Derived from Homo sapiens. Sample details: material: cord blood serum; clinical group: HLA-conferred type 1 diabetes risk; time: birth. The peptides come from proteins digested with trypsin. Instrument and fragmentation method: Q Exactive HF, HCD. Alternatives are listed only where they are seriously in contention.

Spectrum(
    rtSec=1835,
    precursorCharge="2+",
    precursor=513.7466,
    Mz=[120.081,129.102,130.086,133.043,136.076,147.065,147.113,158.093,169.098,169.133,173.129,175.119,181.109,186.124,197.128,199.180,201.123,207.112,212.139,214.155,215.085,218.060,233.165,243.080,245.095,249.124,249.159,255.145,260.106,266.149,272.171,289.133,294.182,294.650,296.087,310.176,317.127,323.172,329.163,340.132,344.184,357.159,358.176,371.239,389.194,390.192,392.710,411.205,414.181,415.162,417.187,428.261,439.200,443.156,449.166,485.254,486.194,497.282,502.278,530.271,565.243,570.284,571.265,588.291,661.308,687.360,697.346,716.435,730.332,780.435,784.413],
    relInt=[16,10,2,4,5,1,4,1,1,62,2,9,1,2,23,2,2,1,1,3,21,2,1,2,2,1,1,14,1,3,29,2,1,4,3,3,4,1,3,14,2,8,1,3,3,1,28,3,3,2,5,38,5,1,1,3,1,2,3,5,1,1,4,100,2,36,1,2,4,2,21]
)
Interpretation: C[Pyro-carbamidomethyl]VPVC[Carbamidomethyl]GVPR
How sure: 75%
Measured neutral mass: 1025.479 Da
Marked peaks:
ion	m/z
C(cam) immonium	133.043
y1-17	158.093
VP-28 internal	169.133
y1	175.119
VP internal	197.128
a2	215.085
C[Carbamidomethyl]G internal	218.060
b2	243.080
y2-17	255.145
VC[Carbamidomethyl] internal	260.106
y2	272.171
y5^2	294.650
VC[Carbamidomethyl]G internal	317.127
b3	340.132
y6^2	344.184
PVC[Carbamidomethyl] internal	357.159
y3	371.239
y7^2	392.710
a4	411.205
PVC[Carbamidomethyl]G internal	414.181
y4	428.261
b4	439.200
y5-17	571.265
y5	588.291
y6	687.360
y7	784.413